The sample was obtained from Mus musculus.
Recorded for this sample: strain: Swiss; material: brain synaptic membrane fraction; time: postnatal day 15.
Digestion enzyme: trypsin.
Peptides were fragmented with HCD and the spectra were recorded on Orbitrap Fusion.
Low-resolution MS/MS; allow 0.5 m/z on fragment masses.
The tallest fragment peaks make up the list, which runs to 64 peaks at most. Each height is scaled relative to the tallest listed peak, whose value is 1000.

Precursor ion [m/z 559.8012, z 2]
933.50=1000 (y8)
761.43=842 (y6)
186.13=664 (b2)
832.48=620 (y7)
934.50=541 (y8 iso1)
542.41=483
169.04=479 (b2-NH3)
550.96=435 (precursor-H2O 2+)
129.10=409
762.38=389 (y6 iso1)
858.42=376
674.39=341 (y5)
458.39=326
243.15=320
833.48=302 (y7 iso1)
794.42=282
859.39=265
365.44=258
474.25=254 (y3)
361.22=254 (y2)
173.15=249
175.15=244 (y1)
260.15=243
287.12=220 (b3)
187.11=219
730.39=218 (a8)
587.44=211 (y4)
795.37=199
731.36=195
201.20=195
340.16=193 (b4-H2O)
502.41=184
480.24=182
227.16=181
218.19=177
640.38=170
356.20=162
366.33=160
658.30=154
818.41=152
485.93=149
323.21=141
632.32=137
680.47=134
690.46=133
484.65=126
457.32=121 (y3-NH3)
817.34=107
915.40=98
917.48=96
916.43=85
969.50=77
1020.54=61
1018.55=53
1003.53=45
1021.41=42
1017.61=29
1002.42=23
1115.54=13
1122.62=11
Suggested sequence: GQTASSLLWR
Conf.: 0.99
Mods: none | Molecular formula: C49H79N15O15 | Calculated mass: 1117.5880 Da | Share of listed intensity explained: 51% | Backbone bonds with an ion: 8 of 9 | Protein match: A-kinase anchor protein 9 (Akap9, Q70FJ1) | Residues the ladder does not order: G1-Q2